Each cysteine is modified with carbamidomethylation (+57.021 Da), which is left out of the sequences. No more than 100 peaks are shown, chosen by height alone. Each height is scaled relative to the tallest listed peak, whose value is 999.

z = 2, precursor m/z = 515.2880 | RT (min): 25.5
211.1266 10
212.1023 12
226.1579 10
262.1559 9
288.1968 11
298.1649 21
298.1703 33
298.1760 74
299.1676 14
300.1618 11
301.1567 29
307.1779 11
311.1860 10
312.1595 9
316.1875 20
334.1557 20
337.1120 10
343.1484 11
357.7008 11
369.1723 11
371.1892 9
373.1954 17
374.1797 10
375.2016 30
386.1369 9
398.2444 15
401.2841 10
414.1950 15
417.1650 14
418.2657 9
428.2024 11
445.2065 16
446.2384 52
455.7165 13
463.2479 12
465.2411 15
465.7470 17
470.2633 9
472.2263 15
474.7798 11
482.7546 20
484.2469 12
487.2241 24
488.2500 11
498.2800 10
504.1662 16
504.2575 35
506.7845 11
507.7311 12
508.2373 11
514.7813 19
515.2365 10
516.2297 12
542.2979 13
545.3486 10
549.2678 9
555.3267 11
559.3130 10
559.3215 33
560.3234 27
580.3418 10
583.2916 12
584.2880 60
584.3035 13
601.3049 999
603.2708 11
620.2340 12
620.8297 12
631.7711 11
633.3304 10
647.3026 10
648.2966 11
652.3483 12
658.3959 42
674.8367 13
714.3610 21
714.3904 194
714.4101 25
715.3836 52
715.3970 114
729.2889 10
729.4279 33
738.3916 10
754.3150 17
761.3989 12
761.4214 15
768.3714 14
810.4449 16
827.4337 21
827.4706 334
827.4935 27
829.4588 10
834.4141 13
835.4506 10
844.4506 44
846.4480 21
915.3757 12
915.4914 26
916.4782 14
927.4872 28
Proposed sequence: TTILPNQSR, probability 99%
Modified residues: none | Elemental formula: C43H76N14O15 | Mass error: -0.0 ppm | Explained intensity: 59% | Cleavages seen: 5 of 8 | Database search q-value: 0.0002 | Measured neutral mass: 1028.561 Da | Order not fixed by the main ion series: N6-Q7, S8-R9
Peak assignments:
601.3049 → y5+
827.4706 → y7+
714.3904 → y6+
715.3970 → y6+ 13C
298.1760 → b3-H2O+
584.2880 → y5-NH3+
504.2575 → y4+
301.1567 → y5++
487.2241 → y4-NH3+
316.1875 → b3+
810.4449 → y7-NH3+
212.1023 → PN internal
583.2916 → y5-H2O+
288.1968 → a3+
357.7008 → y6++
262.1559 → y2+
Probably co-isolated: LADAVIANNK/2 at m/z 514.79, with y3+ 375.2016, y4+ 446.2384, b5+ 470.2633, y5+ 559.3215, y7+ 729.4279, y8+ 844.4506, y9+ 915.4914

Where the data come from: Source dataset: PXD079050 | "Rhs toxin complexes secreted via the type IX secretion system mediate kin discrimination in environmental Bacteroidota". The origin of the sample is Chryseobacterium nematophagum. The sample was digested using trypsin. Analysis was carried out on timsTOF HT.